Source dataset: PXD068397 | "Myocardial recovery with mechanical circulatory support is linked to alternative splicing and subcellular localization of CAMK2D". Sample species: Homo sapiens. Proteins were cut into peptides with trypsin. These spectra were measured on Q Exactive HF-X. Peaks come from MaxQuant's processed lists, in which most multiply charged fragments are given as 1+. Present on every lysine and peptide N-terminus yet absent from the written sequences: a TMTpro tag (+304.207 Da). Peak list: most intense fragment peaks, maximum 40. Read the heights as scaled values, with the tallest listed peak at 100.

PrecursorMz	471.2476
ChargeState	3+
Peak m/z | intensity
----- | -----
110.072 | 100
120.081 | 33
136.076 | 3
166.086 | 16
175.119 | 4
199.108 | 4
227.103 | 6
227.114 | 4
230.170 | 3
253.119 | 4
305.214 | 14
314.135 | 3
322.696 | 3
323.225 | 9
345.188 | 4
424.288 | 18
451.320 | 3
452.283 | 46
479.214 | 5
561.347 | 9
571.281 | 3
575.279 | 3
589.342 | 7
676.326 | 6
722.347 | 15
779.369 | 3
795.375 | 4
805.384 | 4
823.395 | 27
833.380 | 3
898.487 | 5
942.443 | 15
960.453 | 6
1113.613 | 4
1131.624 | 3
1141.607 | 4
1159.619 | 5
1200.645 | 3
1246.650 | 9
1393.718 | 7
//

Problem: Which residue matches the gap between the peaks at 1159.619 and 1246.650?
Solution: With a residue mass of 87.032, serine (S) matches the gap of 87.031.

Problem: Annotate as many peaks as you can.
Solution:
  110.072 imm. H
  452.283 b1
  120.081 imm. F
  823.395 y7
  424.288 a1
  166.086 y1
  942.443 y8-H2O
  722.347 y6
  305.214 cleaved tag
  561.347 a2
  1246.650 b8
  589.342 b2
  960.453 y8
  227.103 internal-PE
  479.214 y4
  1159.619 b7
  1141.607 b7-H2O
  345.188 internal-TSR
  199.108 internal-PE-CO
  805.384 y7-H2O
  253.119 y2
  1131.624 a7
  314.135 internal-PES

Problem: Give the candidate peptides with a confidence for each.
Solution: FHTSRPESF, 99%

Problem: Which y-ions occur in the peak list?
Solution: y1, y2, y4, y6, y7 and y8.

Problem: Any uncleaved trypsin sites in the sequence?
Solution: None.